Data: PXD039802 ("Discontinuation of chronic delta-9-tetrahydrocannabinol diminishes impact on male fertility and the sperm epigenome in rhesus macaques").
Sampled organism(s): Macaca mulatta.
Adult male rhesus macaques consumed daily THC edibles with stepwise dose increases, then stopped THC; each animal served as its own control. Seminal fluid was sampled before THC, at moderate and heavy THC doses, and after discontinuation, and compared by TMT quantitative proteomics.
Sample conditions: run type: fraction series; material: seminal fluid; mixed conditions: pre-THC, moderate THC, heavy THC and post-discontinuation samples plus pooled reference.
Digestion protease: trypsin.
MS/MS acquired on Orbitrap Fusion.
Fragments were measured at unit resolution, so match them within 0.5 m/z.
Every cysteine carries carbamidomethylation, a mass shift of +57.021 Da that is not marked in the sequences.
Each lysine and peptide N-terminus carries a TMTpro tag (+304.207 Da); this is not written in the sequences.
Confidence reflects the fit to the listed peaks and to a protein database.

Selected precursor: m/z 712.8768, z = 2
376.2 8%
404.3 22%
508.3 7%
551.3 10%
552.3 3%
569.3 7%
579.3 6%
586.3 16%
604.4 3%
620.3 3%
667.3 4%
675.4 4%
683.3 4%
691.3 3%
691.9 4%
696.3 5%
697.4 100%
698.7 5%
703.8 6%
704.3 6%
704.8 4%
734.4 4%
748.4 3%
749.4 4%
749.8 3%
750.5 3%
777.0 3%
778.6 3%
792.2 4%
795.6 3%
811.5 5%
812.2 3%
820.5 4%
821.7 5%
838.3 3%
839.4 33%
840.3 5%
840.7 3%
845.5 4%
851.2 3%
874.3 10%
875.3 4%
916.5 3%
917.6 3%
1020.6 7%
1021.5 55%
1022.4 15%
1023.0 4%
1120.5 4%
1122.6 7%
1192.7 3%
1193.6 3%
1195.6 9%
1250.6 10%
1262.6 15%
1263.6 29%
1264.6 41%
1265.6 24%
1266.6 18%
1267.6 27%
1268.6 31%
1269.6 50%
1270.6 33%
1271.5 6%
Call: VFCQPWQR
Confidence in the match: 98%
Modifications: only the fixed ones
Chemical formula: C59[13C]7H98N16[15N]2O15S
Theoretical neutral mass: 1423.7355 Da
Error: +2.5 ppm
Matched intensity: 30%
Bond coverage: 5 of 7
Neutral mass: 1423.739 Da
Residues the ladder does not order: C3-Q4, P5-W6
Ions assigned: {"376.2": "a(1)", "404.3": "b(1)", "551.3": "b(2)", "552.3": "b(2) M+1", "569.3": "y(4)-NH3", "586.3": "y(4)", "683.3": "a(3)", "703.8": "parent-H2O²⁺", "811.5": "a(4)", "839.4": "b(4)", "840.3": "b(4) M+1", "874.3": "y(6)", "875.3": "y(6) M+1", "1021.5": "y(7)", "1022.4": "y(7) M+1", "1122.6": "b(6)", "1250.6": "b(7)"}